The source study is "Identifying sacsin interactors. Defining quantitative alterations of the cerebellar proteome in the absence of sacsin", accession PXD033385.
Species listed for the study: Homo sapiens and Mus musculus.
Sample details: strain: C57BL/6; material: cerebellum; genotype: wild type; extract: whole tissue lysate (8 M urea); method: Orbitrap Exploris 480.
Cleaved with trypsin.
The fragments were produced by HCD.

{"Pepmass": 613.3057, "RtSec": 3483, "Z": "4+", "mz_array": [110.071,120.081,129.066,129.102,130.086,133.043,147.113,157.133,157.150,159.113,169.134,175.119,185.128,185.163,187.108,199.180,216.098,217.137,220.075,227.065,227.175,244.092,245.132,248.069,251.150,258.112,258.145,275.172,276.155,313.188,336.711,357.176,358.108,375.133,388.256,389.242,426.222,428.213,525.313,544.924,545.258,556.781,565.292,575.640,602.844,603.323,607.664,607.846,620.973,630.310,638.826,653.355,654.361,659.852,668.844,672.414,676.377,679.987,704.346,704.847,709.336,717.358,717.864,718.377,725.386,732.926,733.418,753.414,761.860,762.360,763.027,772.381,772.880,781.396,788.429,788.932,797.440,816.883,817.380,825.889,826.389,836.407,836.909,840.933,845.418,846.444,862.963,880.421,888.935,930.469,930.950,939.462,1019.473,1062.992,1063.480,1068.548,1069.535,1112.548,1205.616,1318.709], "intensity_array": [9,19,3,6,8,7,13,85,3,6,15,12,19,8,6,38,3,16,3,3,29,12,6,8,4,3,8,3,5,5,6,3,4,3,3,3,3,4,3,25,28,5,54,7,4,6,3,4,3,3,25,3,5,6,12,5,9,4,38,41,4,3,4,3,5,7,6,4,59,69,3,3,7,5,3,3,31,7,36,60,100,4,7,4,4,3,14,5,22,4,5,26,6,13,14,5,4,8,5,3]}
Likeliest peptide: ILVSC(cam)TSQQDLHEWVEHLQK
Match confidence: almost certain, 99%
Modified residues: carbamidomethylation on C5
Elemental formula: C107H168N30O34S
Calculated monoisotopic mass: 2449.2060 Da
Mass error: -5.0 ppm
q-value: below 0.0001
Measured neutral mass: 2449.194 Da
Peak annotations:
immonium H: 110.071
y1-H2O: 129.102
y1-NH3: 130.086
immonium C(cam): 133.043
y1: 147.113
a2: 199.180
b2: 227.175
y2-NH3: 258.145
y2: 275.172
internal QDL: 357.176
y3: 388.256
y4: 525.313
y5: 654.361
y10++: 659.852
y16+++: 679.987
y11++: 717.358
y11++ iso1: 717.864
y6: 753.414
y12-H2O++: 772.381
y12-NH3++: 772.880
y12++: 781.396
y13-H2O++: 836.407
y13-NH3++: 836.909
y13++: 845.418
y14-NH3++: 880.421
y14++: 888.935
y15-H2O++: 930.469
y15-NH3++: 930.950
y15++: 939.462
y16++: 1019.473
y17++: 1062.992
y8: 1068.548
y18++: 1112.548
y9: 1205.616
y10: 1318.709